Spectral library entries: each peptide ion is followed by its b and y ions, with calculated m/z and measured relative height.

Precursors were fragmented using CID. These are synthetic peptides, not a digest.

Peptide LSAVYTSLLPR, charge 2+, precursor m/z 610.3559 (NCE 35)
201.123;17(b2) 272.160;70(b3) 343.713;4(y6++)
371.229;26(b4) 385.256;74(y3) 425.245;9(y7++)
474.779;83(y8++) 498.340;30(y4) 510.298;52(y9++)
534.292;26(b5) 553.814;100(y10++) 585.372;70(y5)
635.340;13(b6) 686.420;57(y6) 722.372;26(b7)
835.456;39(b8) 849.483;100(y7) 948.540;70(b9)
1019.588;100(y9) 1045.593;9(b10) 1106.620;48(y10)

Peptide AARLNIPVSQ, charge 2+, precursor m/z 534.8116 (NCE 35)
234.108;12(y2) 299.183;2(b3) 368.727;1(b7++)
412.267;4(b4) 418.261;2(b8++) 430.230;92(y4)
461.777;3(b9++) 463.775;11(y8++) 499.293;1(y9++)
526.310;8(b5) 543.314;3(y5) 639.394;100(b6)
657.357;2(y6) 736.446;1(b7) 770.441;2(y7)
835.515;28(b8) 922.547;11(b9)

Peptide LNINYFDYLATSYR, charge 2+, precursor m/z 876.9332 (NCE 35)
338.182;5(y2) 341.218;4(b3) 425.214;22(y3)
455.261;5(b4) 526.262;40(y4) 597.299;53(y5)
618.325;23(b5) 710.383;29(y6) 763.370;13(y12++)
765.393;10(b6) 820.391;2(y13++) 988.473;43(y8)
1043.483;12(b8) 1135.542;100(y9) 1156.567;19(b9)
1227.604;15(b10) 1298.605;36(y10) 1328.652;8(b11)
1412.648;40(y11) 1415.684;2(b12) 1525.732;14(y12)

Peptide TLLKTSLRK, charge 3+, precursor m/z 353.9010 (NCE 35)
215.139;15(b2) 303.214;2(y2) 366.740;5(y6++)
416.298;1(y3) 423.282;100(y7++) 457.295;2(b8++)
479.824;15(y8++) 503.330;1(y4) 604.378;5(y5)

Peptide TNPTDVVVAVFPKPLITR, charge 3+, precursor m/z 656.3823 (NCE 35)
216.098;3(b2) 670.427;2(y12++) 719.961;3(y13++)
777.474;2(y14++) 827.998;2(y15++) 876.525;100(y16++)